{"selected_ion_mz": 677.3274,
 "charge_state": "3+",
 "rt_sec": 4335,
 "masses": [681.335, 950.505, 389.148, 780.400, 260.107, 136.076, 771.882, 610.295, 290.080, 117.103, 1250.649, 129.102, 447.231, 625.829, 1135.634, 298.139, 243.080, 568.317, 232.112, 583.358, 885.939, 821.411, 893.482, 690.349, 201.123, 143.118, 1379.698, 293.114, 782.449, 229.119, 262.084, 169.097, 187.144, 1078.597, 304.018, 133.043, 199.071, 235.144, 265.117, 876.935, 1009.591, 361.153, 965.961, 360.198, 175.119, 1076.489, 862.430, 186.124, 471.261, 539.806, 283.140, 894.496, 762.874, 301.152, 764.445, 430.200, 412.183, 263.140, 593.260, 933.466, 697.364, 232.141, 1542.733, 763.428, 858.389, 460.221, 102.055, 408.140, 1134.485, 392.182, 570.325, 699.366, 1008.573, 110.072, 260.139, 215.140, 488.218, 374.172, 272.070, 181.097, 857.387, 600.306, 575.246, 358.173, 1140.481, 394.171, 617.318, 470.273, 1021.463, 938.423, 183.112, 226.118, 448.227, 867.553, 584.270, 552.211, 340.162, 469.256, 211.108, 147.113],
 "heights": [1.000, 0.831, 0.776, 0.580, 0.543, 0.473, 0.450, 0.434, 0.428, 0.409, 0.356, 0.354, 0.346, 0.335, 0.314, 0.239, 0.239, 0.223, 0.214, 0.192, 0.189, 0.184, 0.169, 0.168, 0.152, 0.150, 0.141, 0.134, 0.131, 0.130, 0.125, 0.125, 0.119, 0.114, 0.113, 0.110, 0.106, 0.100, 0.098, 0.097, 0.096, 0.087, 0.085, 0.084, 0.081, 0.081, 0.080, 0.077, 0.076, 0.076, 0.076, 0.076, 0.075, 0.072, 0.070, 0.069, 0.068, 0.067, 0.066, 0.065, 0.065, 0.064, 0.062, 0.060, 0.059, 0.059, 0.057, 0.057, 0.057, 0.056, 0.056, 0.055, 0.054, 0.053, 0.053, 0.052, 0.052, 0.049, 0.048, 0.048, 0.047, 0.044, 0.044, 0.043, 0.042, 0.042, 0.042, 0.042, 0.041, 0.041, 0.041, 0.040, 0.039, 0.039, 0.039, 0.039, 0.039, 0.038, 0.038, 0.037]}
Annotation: 175.12 [y1 +R] | 232.14 [y2 +G] | 360.20 [y3 +Q] | 447.23 [y4 +S] | 610.30 [y5 +Y] | 681.34 [y6 +A] | 780.40 [y7 +V] | 893.48 [y8 +L] | 950.51 [y9 +G] | 1078.60 [y10 +K] | 539.81 [y10++] | 1135.63 [y11 +G] | 568.32 [y11++] | 1250.65 [y12 +N[Deamidated]] | 625.83 [y12++] | 1379.70 [y13 +E] | 690.35 [y13++] | 771.88 [y14++ +Y] | 821.41 [y15++ +V] | 885.94 [y16++ +E] | 965.96 [y17++ +C[Carbamidomethyl]] | 260.11 [b2 +VC[Carbamidomethyl]] | 389.15 [b3 +E] | 488.22 [b4 +V] | 430.20 [y4-NH3] | 593.26 [y5-NH3] | 933.47 [y9-NH3] | 617.32 [y12-NH3++] | 762.87 [y14-H2O++] | 876.94 [y16-H2O++] | 232.11 [a2] | 361.15 [a3] | 460.22 [a4] | 186.12 [internal-GK] | 201.12 [internal-EV-CO] | 211.11 [internal-EV-H2O] | 229.12 [internal-EV] | 235.14 [internal-VY-CO] | 262.08 [internal-C[Carbamidomethyl]E-CO] | 263.14 [internal-VY] | 265.12 [internal-YE-CO] | 272.07 [internal-C[Carbamidomethyl]E-H2O] | 290.08 [internal-C[Carbamidomethyl]E] | 293.11 [internal-YE] | 301.15 [internal-N[Deamidated]GK] | 358.17 [internal-N[Deamidated]GKG] | 374.17 [internal-EVY-H2O] | 392.18 [internal-EVY] | 408.14 [internal-YEN[Deamidated]] | 552.21 [internal-C[Carbamidomethyl]EVY] | 102.06 [immonium E] | 133.04 [immonium C(cam)] | 136.08 [immonium Y]
Potential peptides:
  VC[Carbamidomethyl]EVYEN[Deamidated]GKGLVAYSQGR, 99%
Modifications: carbamidomethylation on C2 and deamidation on N7; Molecular formula: C87H136N24O30S; Theoretical neutral mass: 2028.9575 Da; Precursor error: +1.4 ppm; Explained intensity: 72%; Bond coverage: 17 of 17; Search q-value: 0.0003; Order not fixed by the main ion series: none

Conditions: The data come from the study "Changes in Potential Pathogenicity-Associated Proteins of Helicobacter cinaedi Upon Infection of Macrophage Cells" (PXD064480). Sampled organism(s): Helicobacter cinaedi CCUG 18818 = ATCC BAA-847. The sample: strain: ATCC BAA-847. Proteins were proteolysed with trypsin. Spectrometer: Q Exactive HF.